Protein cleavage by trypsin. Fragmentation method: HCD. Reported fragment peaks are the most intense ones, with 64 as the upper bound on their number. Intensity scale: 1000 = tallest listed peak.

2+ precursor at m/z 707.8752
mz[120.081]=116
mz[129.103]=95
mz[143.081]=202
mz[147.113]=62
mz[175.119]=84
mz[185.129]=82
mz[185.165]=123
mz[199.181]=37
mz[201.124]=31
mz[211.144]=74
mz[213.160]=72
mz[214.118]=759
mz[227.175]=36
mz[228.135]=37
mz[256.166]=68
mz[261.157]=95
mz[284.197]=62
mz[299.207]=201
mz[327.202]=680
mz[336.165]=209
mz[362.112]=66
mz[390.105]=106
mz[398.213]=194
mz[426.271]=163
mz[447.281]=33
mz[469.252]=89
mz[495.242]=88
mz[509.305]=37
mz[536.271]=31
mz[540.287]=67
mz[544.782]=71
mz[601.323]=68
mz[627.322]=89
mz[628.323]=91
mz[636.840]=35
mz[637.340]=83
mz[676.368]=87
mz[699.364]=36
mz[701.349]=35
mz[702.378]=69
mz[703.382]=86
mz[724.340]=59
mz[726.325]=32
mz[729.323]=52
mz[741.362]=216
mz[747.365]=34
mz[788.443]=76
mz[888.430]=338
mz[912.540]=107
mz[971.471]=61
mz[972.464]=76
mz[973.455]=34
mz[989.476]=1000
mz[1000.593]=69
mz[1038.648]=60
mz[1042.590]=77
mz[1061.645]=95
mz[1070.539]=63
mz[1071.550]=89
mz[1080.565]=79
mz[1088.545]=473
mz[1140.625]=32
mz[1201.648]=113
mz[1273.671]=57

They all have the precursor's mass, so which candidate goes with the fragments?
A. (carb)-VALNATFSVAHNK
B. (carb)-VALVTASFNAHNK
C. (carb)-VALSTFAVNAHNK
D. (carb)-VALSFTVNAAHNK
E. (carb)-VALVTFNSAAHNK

Option: E; peptide: (carb)-VALVTFNSAAHNK. Matched b and y ions: 12 for A, 16 for B, 12 for C, 13 for D and 20 for E.

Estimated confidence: almost certain
Annotated peaks: immonium F at 120.081 | y1-H2O at 129.103 | b1 at 143.081 | y1 at 147.113 | AL internal at 185.129 | LV-CO internal at 185.165 | VT internal at 201.124 | LV internal at 213.160 | b2 at 214.118 | y2 at 261.157 | ALV internal at 284.197 | a3 at 299.207 | b3 at 327.202 | y3 at 398.213 | b4 at 426.271 | y4 at 469.252 | y9++ at 495.242 | b5-H2O at 509.305 | y10-NH3++ at 536.271 | y5 at 540.287 | y10++ at 544.782 | y11++ at 601.323 | y6 at 627.322 | y12-NH3++ at 628.323 | y12++ at 636.840 | precursor-NH3++ at 699.364 | y7-NH3 at 724.340 | y7 at 741.362 | b7 at 788.443 | y8 at 888.430 | y9-H2O at 971.471 | y9-NH3 at 972.464 | y9 at 989.476 | y10-H2O at 1070.539 | y10 at 1088.545 | y11 at 1201.648